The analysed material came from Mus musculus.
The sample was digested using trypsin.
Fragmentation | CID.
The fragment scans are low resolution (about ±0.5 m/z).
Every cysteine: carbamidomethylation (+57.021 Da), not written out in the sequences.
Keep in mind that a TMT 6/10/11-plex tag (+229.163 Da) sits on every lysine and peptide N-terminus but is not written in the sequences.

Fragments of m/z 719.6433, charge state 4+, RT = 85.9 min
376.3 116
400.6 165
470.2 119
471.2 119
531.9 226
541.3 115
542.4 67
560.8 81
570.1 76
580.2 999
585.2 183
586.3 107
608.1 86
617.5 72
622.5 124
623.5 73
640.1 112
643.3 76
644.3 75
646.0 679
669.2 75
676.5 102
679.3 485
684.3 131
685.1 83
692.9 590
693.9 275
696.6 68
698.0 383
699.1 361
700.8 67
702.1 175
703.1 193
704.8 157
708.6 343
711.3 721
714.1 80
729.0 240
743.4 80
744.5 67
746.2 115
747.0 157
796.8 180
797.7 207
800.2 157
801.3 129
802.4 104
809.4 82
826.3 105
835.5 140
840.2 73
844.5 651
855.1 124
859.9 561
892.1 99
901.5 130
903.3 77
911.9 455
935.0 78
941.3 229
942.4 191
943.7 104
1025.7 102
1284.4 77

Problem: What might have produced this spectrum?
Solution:
- ELLIQDINDHAPEFPDRELLLR (prob. 0.99)

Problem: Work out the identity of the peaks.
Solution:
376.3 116 ?
400.6 165 ?
470.2 119 ?
471.2 119 ?
531.9 226 ?
541.3 115 ?
542.4 67 ?
560.8 81 ?
570.1 76 y14^3+
580.2 999 ?
585.2 183 b3
586.3 107 ?
608.1 86 y15^3+
617.5 72 ?
622.5 124 ?
623.5 73 ?
640.1 112 ?
643.3 76 y5
644.3 75 ?
646.0 679 ?
669.2 75 ?
676.5 102 ?
679.3 485 ?
684.3 131 ?
685.1 83 ?
692.9 590 y11^2+
693.9 275 ?
696.6 68 ?
698.0 383 ?
699.1 361 ?
700.8 67 ?
702.1 175 ?
703.1 193 ?
704.8 157 ?
708.6 343 ?
711.3 721 b10^2+
714.1 80 ?
729.0 240 ?
743.4 80 ?
744.5 67 ?
746.2 115 b11^2+
747.0 157 ?
796.8 180 y13^2+
797.7 207 ?
800.2 157 ?
801.3 129 ?
802.4 104 ?
809.4 82 ?
826.3 105 b5
835.5 140 ?
840.2 73 ?
844.5 651 ?
855.1 124 ?
859.9 561 b13^2+
892.1 99 ?
901.5 130 ?
903.3 77 ?
911.9 455 y15^2+
935.0 78 ?
941.3 229 b6
942.4 191 ?
943.7 104 ?
1025.7 102 y17^2+
1284.4 77 ?

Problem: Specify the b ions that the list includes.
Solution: b3, b5, b6, b10, b11 and b13.

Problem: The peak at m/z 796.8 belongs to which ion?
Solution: The ion observed at m/z 796.8 is y13^2+. It represents the last 13 residues (HAPEFPDRELLLR), charge 2+.